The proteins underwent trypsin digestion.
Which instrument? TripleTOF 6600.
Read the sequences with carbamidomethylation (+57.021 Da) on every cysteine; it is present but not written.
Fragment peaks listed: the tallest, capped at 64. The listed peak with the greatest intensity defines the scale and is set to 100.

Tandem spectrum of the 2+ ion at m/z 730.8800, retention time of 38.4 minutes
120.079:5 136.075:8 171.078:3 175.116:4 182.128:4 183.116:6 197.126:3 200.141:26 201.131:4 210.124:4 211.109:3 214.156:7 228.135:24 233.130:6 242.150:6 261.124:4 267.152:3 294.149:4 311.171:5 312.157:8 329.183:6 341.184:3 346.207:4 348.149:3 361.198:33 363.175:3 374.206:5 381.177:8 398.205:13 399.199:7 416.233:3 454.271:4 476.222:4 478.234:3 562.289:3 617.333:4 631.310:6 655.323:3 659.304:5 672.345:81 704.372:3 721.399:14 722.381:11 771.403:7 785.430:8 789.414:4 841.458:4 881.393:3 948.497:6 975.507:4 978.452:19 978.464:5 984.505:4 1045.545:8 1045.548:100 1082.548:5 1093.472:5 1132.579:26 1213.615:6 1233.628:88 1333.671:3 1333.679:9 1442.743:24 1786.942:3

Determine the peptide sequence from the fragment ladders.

The precursor at m/z 730.8800 with charge 2+ has a neutral mass of 1459.745 Da.

y ions in order from the C-terminus, measured from water plus a proton (19.018):
y1 175.116: +156.098 = R
y2 361.198: +186.082 = W
y3 476.222: +115.024 = D
y5 672.345: +196.123 = perhaps P + V (order unknown)
y6 785.430: +113.085 = L/I
y7 948.497: +163.067 = Y
y8 1045.545: +97.048 = P
y9 1132.579: +87.034 = S
y10 1233.628: +101.049 = T
Remainder from the last y ion to MH+: 227.12 = perhaps A + R, or L/I + N, or Q + V (order unknown)

b-ion series, N-terminus onward, starting at 1.007 (a proton):
b2 228.135: +227.128 = perhaps A + R, or L/I + N, or Q + V (order unknown)
b3 329.183: +101.048 = T
b(n) 789.414: +460.231 = residues left unassigned

Combined: [gap 227.128]TSPYL[gap 196.123]DWR. These steps give only the mass of each gap. Leu and Ile weigh the same, so both are written L.

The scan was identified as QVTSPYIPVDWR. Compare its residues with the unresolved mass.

QV accounts for the 227.128 gap (calc. 227.127).
PV accounts for the 196.123 gap (calc. 196.121).
The whole peptide comes to 1459.746 Da, against 1459.745 measured.

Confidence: near certain
Annotation: Y immonium 136.075; y1 175.116; internal PV 197.126; a2 200.141; b2-H2O 210.124; b2-NH3 211.109; b2 228.135; internal PY-CO 233.130; internal PY 261.124; b3-H2O 311.171; b3-NH3 312.157; b3 329.183; y2 361.198; internal PYI 374.206; b4-H2O 398.205; y3 476.222; y5-NH3 655.323; b6-NH3 659.304; y5 672.345; b7-H2O 771.403; y6 785.430; b7 789.414; y7 948.497; y8 1045.545; b10-H2O 1082.548; y9 1132.579; y10 1233.628